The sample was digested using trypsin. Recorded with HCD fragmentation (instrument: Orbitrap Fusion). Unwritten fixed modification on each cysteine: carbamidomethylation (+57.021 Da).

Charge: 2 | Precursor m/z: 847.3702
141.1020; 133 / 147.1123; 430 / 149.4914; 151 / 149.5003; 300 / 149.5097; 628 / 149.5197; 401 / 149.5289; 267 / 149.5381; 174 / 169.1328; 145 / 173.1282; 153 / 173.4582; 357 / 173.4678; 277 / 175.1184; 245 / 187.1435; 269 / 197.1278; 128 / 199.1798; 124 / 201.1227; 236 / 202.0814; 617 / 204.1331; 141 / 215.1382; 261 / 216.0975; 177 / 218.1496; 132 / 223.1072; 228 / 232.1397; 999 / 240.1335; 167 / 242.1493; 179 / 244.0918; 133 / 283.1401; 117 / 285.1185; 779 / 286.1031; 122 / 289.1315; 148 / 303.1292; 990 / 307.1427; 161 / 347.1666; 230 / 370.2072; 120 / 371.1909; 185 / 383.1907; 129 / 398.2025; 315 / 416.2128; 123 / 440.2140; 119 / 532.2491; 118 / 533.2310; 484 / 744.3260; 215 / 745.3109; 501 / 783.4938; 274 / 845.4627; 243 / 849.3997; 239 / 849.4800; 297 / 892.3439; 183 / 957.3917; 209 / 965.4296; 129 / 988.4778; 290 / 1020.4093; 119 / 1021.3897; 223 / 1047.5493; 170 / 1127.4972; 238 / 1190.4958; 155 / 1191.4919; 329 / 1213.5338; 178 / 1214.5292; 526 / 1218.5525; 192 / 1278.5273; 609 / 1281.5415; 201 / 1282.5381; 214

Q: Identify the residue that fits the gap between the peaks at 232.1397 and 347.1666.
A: The observed gap, 115.0269, agrees with the residue mass of asparagine (N) with deamidation, 115.0269.

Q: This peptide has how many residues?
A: It contains 16 residues.

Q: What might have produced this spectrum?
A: SNTISGIEM(ox)PDGEN(deam)GR, very high

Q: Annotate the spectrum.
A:
- 173.1282: int(IS-CO)
- 175.1184: y1+
- 187.1435: int(TI-CO)
- 197.1278: int(TI-H2O)
- 201.1227: int(IS)
- 202.0814: b2+
- 215.1382: int(TI)
- 216.0975: int(NT)
- 232.1397: y2+
- 285.1185: b3-H2O+
- 286.1031: b3-NH3+
- 303.1292: b3+
- 347.1666: y3+
- 398.2025: b4-H2O+
- 416.2128: b4+
- 533.2310: y5+
- 745.3109: y7+
- 892.3439: y8+
- 957.3917: y9-CH4SO+
- 1021.3897: y9+
- 1127.4972: y11-CH4SO+
- 1191.4919: y11+
- 1214.5292: y12-CH4SO+
- 1278.5273: y12+

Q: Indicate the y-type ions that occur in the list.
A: y1, y2, y3, y5, y7, y8, y9, y11 and y12.

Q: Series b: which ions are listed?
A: b2, b3 and b4.